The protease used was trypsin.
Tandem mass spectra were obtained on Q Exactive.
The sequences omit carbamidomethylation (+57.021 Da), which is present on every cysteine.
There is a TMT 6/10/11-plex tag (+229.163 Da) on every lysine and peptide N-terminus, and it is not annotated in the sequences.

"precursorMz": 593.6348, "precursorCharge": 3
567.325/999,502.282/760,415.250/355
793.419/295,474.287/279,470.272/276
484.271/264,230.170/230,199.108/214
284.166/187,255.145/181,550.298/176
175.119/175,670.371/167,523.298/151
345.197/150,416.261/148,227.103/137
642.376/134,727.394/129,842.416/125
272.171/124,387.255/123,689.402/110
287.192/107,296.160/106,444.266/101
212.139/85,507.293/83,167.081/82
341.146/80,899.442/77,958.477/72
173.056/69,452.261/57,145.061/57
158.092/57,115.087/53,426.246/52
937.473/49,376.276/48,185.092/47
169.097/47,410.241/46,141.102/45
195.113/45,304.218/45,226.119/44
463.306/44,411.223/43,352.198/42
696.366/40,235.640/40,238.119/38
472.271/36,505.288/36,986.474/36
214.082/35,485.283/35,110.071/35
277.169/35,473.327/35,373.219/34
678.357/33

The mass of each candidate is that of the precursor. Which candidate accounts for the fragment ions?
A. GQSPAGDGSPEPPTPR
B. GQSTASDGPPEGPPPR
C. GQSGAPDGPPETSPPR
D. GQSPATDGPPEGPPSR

A
Matches (b and y ions) = 18 for A, 6 for B, 9 for C and 5 for D.

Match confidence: 0.99
Ions assigned:
141.102	internal PA-CO
145.061	internal GS
158.092	y1-NH3
167.081	internal SP-H2O
169.097	internal PA
173.056	internal GD
175.119	y1
185.092	internal SP
195.113	internal PP
199.108	internal PT
226.119	internal PAG
227.103	internal PE
230.170	whole tag
235.640	y4++
255.145	y2-NH3
272.171	y2
284.166	y5++
287.192	b1
296.160	internal PPT
341.146	internal PAGD
373.219	y3
387.255	a2
415.250	b2
452.261	y4-H2O
470.272	y4
474.287	a3
484.271	b3-H2O
502.282	b3
550.298	y5-NH3
567.325	y5
642.376	a5
670.371	b5
678.357	y6-H2O
696.366	y6
727.394	b6
793.419	y7
842.416	b7
899.442	b8
937.473	y9
958.477	a9
986.474	b9